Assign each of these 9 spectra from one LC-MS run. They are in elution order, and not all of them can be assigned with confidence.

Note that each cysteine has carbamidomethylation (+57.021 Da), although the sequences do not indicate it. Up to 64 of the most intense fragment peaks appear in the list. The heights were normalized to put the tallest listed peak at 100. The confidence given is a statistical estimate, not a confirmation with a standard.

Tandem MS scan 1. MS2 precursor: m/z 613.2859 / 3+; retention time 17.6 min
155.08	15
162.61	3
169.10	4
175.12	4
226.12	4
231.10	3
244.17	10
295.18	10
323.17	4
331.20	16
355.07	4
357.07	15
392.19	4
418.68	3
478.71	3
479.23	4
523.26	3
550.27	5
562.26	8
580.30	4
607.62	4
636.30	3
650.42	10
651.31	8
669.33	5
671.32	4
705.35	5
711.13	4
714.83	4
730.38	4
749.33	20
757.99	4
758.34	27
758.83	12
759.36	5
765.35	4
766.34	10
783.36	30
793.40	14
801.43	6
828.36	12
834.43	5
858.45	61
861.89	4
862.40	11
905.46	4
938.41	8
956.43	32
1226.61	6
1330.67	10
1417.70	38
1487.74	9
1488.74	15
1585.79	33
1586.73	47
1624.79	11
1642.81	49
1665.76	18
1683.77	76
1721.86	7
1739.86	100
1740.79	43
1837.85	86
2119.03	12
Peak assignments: [(331.20, "y3 +PSK"), (828.36, "y7"), (956.43, "y9 +GA"), (478.71, "y9(2+)"), (671.32, "y13(2+)"), (714.83, "y14(2+) +S"), (758.34, "y15(2+) +S"), (1586.73, "y16 +A"), (1683.77, "y17 +P"), (1740.79, "y18 +G"), (155.08, "b2 +PG"), (323.17, "b4 +PA"), (669.33, "b8"), (783.36, "b9 +N"), (730.38, "y7-98"), (801.43, "y8-98"), (858.45, "y9-98"), (938.41, "y9-18"), (1330.67, "y14-98"), (1417.70, "y15-98"), (1488.74, "y16-98"), (1585.79, "y17-98"), (1665.76, "y17-18"), (793.40, "y17-98(2+)"), (1642.81, "y18-98"), (861.89, "y18-18(2+)"), (392.19, "b5-18"), (479.23, "b6-18"), (550.27, "b7-18"), (651.31, "b8-18"), (765.35, "b9-18"), (766.34, "b9-17"), (705.35, "b16-98(2+)"), (295.18, "a4"), (1837.85, "precursor"), (169.10, "PA internal"), (226.12, "GPA internal")]
Proposed peptide: PGPASSATNVGASSRS(ph)PSK
How sure: likely, 80%
Alternatives: PGPASSATNVGASS(ph)RSPSK - long shot, 10%; PGPASSATNVGAS(ph)SRSPSK - long shot, 5%
Too few site-determining ions to place the modification firmly.

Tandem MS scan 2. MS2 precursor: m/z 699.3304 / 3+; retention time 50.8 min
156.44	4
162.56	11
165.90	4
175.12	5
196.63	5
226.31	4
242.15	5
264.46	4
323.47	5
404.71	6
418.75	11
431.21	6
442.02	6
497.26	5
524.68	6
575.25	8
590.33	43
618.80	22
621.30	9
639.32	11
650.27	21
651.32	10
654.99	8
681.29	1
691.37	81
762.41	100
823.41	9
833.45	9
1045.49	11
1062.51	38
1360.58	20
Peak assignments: [(175.12, "y1 +R"), (590.33, "y5"), (691.37, "y6 +T"), (762.41, "y7 +A"), (833.45, "y8 +A"), (1062.51, "y10 +DN"), (575.25, "b11(2+)"), (1045.49, "y10-17"), (639.32, "b7-98"), (823.41, "b9-98"), (618.80, "b13-98(2+)")]
Proposed peptide: TGSRPGT(ph)PSIDNAATSNTLR
How sure: toss-up, 50%
Alternatives: T(ph)GSRPGTPSIDNAATSNTLR - long shot, 20%; TGS(ph)RPGTPSIDNAATSNTLR - long shot, 15%
Too few site-determining ions to place the modification firmly.

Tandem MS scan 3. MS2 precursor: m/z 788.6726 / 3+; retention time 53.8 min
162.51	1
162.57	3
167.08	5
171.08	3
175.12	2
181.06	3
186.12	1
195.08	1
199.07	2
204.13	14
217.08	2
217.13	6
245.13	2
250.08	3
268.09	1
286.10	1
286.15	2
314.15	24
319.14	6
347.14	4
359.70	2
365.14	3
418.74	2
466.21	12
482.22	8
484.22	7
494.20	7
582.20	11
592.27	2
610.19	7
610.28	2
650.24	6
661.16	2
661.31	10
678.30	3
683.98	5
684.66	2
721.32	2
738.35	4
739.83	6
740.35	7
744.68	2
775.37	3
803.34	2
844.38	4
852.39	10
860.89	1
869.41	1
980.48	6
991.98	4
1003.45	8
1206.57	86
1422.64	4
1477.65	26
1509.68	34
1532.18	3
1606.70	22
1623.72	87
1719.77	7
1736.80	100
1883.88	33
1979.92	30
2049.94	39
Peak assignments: [(204.13, "y2 +GK"), (482.22, "y4 +YD"), (610.28, "y5 +Q"), (738.35, "y6 +Q"), (852.39, "y7 +N"), (980.48, "y8 +K"), (1206.57, "y10 +PE"), (661.31, "y11(2+) +D"), (1422.64, "y12 +T"), (1509.68, "y13 +S"), (1623.72, "y14 +N"), (1736.80, "y15 +I"), (1883.88, "y16 +F"), (217.08, "b2 +ES"), (186.12, "y2-18"), (592.27, "y5-18"), (721.32, "y6-17"), (1606.70, "y14-17"), (1719.77, "y15-17"), (2049.94, "y18-98"), (199.07, "b2-18"), (286.10, "b3-98"), (610.19, "b5-18"), (844.38, "b8-98"), (217.13, "PF-28 internal"), (245.13, "PF internal")]
Proposed peptide: ESS(ph)PFINSTDPEKNQQYDGK
How sure: very likely, 95%
Alternatives: none found
PTMs: phosphorylation on S3

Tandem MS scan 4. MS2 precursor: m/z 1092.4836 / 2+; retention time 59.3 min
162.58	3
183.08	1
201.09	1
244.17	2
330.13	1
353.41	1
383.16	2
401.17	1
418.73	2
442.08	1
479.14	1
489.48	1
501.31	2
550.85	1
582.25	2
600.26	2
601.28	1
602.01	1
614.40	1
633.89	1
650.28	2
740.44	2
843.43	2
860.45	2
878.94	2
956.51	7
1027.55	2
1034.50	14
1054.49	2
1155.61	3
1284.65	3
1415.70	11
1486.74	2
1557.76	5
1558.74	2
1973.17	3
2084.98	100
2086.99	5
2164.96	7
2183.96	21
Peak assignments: [(244.17, "y2 +PK"), (501.31, "y4 +TR"), (614.40, "y5 +L"), (1054.49, "y9"), (201.09, "b2 +EA"), (330.13, "b3 +E"), (401.17, "b4 +A"), (600.26, "b6 +QA"), (740.44, "y7-98"), (956.51, "y9-98"), (1027.55, "y10-98"), (1155.61, "y11-98"), (1284.65, "y12-98"), (1415.70, "y13-98"), (1486.74, "y14-98"), (1557.76, "y15-98"), (843.43, "y16-98(2+)"), (878.94, "y17-98(2+)"), (183.08, "b2-18"), (383.16, "b4-18"), (582.25, "b6-18"), (2183.96, "precursor")]
Proposed peptide: EAEAQAAMEQASEGS(ph)LTRPK
How sure: likely, 80%
Alternatives: EAEAQAAMEQAS(ph)EGSLTRPK - long shot, 15%
Too few site-determining ions to place the modification firmly.

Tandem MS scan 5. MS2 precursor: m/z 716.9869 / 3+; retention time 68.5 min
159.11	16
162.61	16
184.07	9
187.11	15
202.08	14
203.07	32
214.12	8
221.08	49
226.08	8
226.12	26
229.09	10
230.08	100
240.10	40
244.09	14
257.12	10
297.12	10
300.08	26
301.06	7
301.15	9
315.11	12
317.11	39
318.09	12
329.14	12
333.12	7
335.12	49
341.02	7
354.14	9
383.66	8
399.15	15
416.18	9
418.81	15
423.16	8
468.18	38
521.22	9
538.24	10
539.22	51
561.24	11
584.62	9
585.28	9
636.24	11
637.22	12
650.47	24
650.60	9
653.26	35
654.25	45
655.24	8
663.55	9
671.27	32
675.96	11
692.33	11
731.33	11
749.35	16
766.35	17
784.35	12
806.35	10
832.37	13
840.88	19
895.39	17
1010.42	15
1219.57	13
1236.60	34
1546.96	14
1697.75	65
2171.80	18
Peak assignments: [(221.08, "y2 +DS"), (335.12, "y3 +N"), (521.22, "y5 +SV"), (257.12, "b2 +QQ"), (671.27, "b7"), (784.35, "b8 +L"), (692.33, "b13(2+)"), (749.35, "b14(2+) +N"), (203.07, "y2-18"), (317.11, "y3-18"), (318.09, "y3-17"), (416.18, "y4-18"), (731.33, "y13-17(2+)"), (240.10, "b2-17"), (297.12, "b3-17"), (354.14, "b4-17"), (468.18, "b5-17"), (538.24, "b6-18"), (539.22, "b6-17"), (653.26, "b7-18"), (654.25, "b7-17"), (766.35, "b8-18"), (895.39, "b9-18"), (1010.42, "b10-17"), (1236.60, "b12-18"), (806.35, "b15-17(2+)"), (1697.75, "b16-18"), (159.11, "SV-28 internal"), (187.11, "SV internal"), (202.08, "ND-28 internal"), (214.12, "VN internal"), (226.08, "EN-18 internal"), (229.09, "GGN internal"), (230.08, "ND internal"), (244.09, "EN internal"), (301.15, "SVN internal"), (315.11, "NMS-18 internal"), (329.14, "VND internal"), (333.12, "NMS internal")]
Proposed peptide: QQGGNADLENKVENMSVNDS
How sure: very likely, 90%
Alternatives: none found
PTMs: none

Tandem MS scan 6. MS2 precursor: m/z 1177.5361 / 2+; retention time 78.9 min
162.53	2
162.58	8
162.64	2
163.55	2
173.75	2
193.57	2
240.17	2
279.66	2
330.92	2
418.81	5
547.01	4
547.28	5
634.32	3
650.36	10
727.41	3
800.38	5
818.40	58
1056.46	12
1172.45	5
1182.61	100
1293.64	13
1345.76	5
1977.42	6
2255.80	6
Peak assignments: [(547.28, "y6"), (634.32, "y7 +S"), (818.40, "y9 +PS"), (1182.61, "y13"), (1172.45, "b11"), (800.38, "y9-18"), (1293.64, "y14-17")]
Proposed peptide: SASTS(ph)PSQAFQPGPIPSSGAGSQK
How sure: long shot, 35%
Alternatives: SAST(ph)SPSQAFQPGPIPSSGAGSQK - long shot, 5%; SASTSPS(ph)QAFQPGPIPSSGAGSQK - long shot, 5%; S(ph)ASTSPSQAFQPGPIPSSGAGSQK - long shot, 5%
Too few site-determining ions to place the modification firmly.

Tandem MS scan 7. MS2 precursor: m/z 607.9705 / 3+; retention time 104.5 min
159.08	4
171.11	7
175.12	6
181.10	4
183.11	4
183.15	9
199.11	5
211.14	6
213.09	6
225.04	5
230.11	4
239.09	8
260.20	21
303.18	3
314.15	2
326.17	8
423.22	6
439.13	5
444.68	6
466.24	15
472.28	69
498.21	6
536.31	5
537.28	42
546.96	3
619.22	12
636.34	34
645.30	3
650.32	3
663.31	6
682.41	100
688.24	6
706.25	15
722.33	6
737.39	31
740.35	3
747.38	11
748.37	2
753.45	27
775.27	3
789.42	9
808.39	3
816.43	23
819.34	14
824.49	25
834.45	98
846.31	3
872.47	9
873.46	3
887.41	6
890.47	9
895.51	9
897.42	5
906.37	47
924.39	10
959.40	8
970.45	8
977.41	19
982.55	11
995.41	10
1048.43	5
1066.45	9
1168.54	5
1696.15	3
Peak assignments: [(175.12, "y1 +R"), (303.18, "y2 +Q"), (466.24, "y3 +Y"), (537.28, "y4 +A"), (636.34, "y5 +V"), (737.39, "y6 +T"), (834.45, "y7 +P"), (887.41, "b7"), (816.43, "y7-18"), (211.14, "b2-17"), (722.33, "b6-18"), (789.42, "b7-98"), (890.47, "b8-98"), (970.45, "b8-18"), (1168.54, "b10-18")]
Proposed peptide: KVPS(ph)FTFTPTVAYQR
How sure: likely, 75%
Alternatives: KVPSFT(ph)FTPTVAYQR - long shot, 25%
Too few site-determining ions to place the modification firmly.

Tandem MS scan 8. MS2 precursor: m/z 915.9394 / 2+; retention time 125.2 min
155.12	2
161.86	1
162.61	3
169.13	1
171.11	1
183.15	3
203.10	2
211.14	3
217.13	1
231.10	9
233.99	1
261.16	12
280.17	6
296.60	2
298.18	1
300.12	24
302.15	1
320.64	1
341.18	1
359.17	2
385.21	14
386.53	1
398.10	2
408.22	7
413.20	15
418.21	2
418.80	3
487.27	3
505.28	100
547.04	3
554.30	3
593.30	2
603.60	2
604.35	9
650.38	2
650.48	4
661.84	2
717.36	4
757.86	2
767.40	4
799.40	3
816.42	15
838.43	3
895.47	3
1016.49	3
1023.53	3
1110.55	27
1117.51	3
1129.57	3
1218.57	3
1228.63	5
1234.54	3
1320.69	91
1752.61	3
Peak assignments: [(261.16, "y3 +GGK"), (408.22, "y4 +F"), (505.28, "y5 +P"), (604.35, "y6 +V"), (767.40, "y7 +Y"), (895.47, "y8 +Q"), (1023.53, "y9 +Q"), (1110.55, "y10 +S"), (1320.69, "y12 +PL"), (231.10, "b2 +TE"), (398.10, "b3 +S(ph)"), (816.42, "y15-98(2+)"), (300.12, "b3-98"), (413.20, "b4-98"), (838.43, "b8-98"), (1129.57, "b10-98"), (1228.63, "b11-98"), (203.10, "a2"), (183.15, "LP-28 internal"), (211.14, "LP internal"), (280.17, "PLS-18 internal"), (298.18, "PLS internal"), (302.15, "PFG internal"), (359.17, "PFGG internal"), (554.30, "PLSQQ internal"), (717.36, "PLSQQY internal")]
Proposed peptide: TES(ph)LPLSQQYVPFGGK
How sure: near certain, 98%
Alternatives: none found
PTMs: phosphorylation on S3

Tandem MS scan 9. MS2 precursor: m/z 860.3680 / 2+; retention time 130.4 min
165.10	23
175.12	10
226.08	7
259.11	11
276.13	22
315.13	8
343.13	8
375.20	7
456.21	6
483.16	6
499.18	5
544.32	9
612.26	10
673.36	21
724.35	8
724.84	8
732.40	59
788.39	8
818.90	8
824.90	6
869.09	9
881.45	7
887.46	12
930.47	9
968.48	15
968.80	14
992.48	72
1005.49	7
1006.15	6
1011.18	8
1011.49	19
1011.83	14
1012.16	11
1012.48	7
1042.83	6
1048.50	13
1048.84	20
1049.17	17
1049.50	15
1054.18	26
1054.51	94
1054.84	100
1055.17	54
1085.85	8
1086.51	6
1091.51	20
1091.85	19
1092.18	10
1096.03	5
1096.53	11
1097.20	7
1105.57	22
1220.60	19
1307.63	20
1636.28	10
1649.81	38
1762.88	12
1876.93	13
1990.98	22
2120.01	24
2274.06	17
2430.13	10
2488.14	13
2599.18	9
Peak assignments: [(175.12, "y1 +R"), (375.20, "y3 +AE"), (732.40, "y6 +PFI"), (992.48, "y8 +ME"), (1105.57, "y9 +I"), (1220.60, "y10 +D"), (1307.63, "y11 +S"), (724.35, "y13-98(2+)"), (315.13, "b4-98")]
Proposed peptide: SSS(ph)ASDIMEPFIAER
How sure: toss-up, 55%
Alternatives: S(ph)SSASDIMEPFIAER - long shot, 35%; SS(ph)SASDIMEPFIAER - long shot, 10%
Too few site-determining ions to place the modification firmly.

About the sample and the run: Origin (species): Carassius carassius. Brain tissue lysed, acetone-precipitated, reduced, alkylated and trypsin-digested; phosphopeptides enriched on TiO2; nano-LC C18 50 cm, 180 min gradient; Q Exactive data-dependent top-10 HCD, label-free quantitation. Recorded for this sample: material: brain; extract: phosphopeptides (TiO2 enrichment). The proteins had been digested by trypsin. Mass spectrometer: Q Exactive.